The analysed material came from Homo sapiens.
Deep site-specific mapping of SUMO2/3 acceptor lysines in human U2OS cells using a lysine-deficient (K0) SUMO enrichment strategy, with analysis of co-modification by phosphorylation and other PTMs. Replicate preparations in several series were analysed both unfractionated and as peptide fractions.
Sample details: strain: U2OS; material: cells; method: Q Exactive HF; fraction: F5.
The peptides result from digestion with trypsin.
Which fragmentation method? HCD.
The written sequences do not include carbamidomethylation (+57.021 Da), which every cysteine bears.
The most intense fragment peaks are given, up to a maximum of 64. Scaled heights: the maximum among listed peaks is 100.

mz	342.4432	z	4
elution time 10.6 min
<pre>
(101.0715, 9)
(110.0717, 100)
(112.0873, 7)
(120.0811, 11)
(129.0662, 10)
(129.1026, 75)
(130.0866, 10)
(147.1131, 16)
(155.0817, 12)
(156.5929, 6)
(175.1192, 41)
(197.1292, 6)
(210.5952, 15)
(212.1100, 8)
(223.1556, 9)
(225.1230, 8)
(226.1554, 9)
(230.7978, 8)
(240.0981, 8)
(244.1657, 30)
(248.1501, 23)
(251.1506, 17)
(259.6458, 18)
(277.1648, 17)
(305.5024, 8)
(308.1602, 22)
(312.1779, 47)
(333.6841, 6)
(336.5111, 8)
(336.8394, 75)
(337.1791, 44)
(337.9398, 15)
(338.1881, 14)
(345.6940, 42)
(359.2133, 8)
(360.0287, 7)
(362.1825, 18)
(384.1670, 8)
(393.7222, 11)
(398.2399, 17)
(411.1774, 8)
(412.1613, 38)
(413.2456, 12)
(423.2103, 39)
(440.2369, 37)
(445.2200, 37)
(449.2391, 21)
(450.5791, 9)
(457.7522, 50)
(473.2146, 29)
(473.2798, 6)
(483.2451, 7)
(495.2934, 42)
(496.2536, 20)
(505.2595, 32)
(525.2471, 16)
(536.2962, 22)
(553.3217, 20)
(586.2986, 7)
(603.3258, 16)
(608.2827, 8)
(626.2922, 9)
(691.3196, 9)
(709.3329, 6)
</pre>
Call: QYHLTTKPGPPK, near certain, 99%
Modified residues: none
Molecular formula: C63H99N17O17
Calculated mass: 1365.7405 Da
Error: +2.3 ppm
Bond coverage: 6 of 11
Protein: Zinc finger CCHC domain-containing protein 7 (ZCCHC7, Q8N3Z6)
Residues: 325-336
Species: Homo sapiens
Observed mass: 1365.744 Da
Order taken from the database: Q1-Y2, H3-L4, T5-K7, G9-P10
Identified fragments: 101.0715 a1, 110.0717 immonium H, 129.1026 y1-H2O, 130.0866 y1-NH3, 147.1131 y1, 226.1554 y2-H2O, 244.1657 y2, 248.1501 y5 2+, 337.9398 precursor-H2O 4+, 338.1881 precursor-NH3 4+, 359.2133 y10 3+, 398.2399 y4, 411.1774 b3-H2O, 412.1613 b3-NH3, 413.2456 y8 2+, 495.2934 y5, 505.2595 b9-NH3 2+, 525.2471 b4-NH3, 626.2922 b5-NH3